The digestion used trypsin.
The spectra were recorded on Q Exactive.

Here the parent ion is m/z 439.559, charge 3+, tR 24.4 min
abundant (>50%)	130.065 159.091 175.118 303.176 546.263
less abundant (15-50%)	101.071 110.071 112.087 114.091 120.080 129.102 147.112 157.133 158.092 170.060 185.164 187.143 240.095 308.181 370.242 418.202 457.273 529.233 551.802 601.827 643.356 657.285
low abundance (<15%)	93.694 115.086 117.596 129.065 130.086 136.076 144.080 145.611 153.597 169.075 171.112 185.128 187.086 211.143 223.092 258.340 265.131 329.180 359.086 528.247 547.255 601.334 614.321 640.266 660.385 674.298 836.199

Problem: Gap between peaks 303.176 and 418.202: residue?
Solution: Delta = 115.026; match: aspartate (D) (residue mass 115.027).

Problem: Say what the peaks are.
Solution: 175.118 y1, 303.176 y3, 418.202 y4, 546.263 y5, 370.242 b4, 457.273 b5, 643.356 b6, 158.092 y1-NH3, 528.247 y5-H2O, 529.233 y5-NH3, 657.285 y6-NH3, 329.180 internal-GLAS, 101.071 Q immonium, 112.087 R-NH3 immonium, 159.091 W immonium

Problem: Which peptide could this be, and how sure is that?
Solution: KGLASWQQDGAR [firm, 99%]

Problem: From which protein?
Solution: ATP-binding protein (NITMOv2_0506, A0A0K2G8N2), residues 136 to 147.

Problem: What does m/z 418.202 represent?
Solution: The ion y4 accounts for m/z 418.202: the last 4 residues (DGAR), charge 1+.

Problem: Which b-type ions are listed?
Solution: b4, b5 and b6.